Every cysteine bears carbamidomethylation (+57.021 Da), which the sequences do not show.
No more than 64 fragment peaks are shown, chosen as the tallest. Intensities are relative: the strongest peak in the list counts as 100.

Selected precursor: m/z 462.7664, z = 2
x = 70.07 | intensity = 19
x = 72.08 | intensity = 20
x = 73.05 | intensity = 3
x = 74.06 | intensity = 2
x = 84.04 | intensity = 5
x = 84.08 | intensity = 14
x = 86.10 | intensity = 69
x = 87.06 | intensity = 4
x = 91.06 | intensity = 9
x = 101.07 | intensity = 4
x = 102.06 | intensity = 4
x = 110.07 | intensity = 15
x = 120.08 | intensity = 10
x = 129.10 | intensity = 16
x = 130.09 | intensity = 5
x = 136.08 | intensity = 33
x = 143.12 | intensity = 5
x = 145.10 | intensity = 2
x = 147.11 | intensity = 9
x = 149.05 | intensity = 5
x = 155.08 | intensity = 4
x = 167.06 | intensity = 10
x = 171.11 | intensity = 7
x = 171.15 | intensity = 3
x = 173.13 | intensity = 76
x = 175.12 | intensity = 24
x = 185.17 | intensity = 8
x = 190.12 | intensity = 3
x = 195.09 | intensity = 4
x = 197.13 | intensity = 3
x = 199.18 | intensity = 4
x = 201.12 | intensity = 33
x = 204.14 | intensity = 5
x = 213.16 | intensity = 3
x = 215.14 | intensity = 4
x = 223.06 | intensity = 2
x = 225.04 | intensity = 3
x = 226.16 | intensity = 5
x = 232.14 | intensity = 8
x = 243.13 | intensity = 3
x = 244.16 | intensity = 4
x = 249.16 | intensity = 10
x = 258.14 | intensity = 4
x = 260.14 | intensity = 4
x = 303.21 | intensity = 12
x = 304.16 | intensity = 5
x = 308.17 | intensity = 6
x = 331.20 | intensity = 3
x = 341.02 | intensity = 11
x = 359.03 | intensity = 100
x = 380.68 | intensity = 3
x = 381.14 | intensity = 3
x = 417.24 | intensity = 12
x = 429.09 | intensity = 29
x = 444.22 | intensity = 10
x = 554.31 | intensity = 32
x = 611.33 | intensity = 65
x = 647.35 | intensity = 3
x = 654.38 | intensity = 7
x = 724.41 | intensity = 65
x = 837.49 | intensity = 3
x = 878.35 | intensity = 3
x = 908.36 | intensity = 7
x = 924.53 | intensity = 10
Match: SLLGHLER
Certainty: 99%
Lower-ranked matches: n/a
Mods: none | Molecular formula: C40H69N13O12 | Precursor error: -0.7 ppm | Explained intensity: 51% | Bonds covered: 7 of 7 | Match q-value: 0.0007 | From protein: PCI domain-containing protein (SMACR_04308, A0A8S9A2G9) | Species: Sordaria macrospora | Precursor neutral mass: 923.518 Da | Order taken from the database: none
Ions assigned:
84.04 → imm(E-H2O)
86.10 → imm(L/I)
102.06 → imm(E)
110.07 → imm(H)
143.12 → int(LG-CO)
171.11 → int(LG)
173.13 → a2+
175.12 → y1+
195.09 → int(GH)
201.12 → b2+
215.14 → int(LE-CO)
243.13 → int(LE)
304.16 → y2+
308.17 → int(LGH)
417.24 → y3+
554.31 → y4+
611.33 → y5+
724.41 → y6+
837.49 → y7+
924.53 → precursor+

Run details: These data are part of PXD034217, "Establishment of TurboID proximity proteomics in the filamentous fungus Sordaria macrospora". The material is from Sordaria macrospora. The sample: material: mycelium; medium: Sordaria Westergaard's medium with 50 nM biotin and 40 mg/L arginine; time: 4 days growth; treatment: biotin boost 10 µM, 30 min; extract: biotin affinity purification (Strep-Tactin). Protease used: trypsin. Instrument used: Q Exactive HF. Where isotope peaks gave a fragment's charge, it was converted to its singly charged m/z.